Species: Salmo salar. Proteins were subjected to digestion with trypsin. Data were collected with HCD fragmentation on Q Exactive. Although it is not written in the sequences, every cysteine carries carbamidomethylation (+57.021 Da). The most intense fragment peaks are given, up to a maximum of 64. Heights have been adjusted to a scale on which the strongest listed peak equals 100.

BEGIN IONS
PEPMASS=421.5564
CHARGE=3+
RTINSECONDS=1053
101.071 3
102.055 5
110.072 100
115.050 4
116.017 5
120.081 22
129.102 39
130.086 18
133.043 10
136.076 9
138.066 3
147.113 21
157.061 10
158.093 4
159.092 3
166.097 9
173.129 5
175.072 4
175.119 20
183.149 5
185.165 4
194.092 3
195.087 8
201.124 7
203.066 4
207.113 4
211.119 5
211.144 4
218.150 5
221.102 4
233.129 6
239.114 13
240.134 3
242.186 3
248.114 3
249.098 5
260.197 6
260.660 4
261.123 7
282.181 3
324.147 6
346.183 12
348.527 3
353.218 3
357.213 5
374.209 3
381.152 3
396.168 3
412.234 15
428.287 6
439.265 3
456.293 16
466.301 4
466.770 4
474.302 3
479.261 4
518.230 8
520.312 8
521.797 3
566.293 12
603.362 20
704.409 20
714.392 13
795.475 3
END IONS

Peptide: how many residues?
10 residues in total.

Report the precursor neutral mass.
1261.647 Da = 3 × (m/z − 1.00728).

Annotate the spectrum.
101.071,Imm-Q
110.072,Imm-H
120.081,Imm-F
129.102,y1-H2O
130.086,y1-NH3
136.076,Imm-Y
147.113,y1
175.072,a2
203.066,b2
242.186,y2-H2O
260.197,y2
260.660,y4^2+
374.209,internal PYL
381.152,internal DQH
466.770,y7^2+
520.312,y4
795.475,y6

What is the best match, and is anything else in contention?
SDQHFKPYLK (confidence 0.99)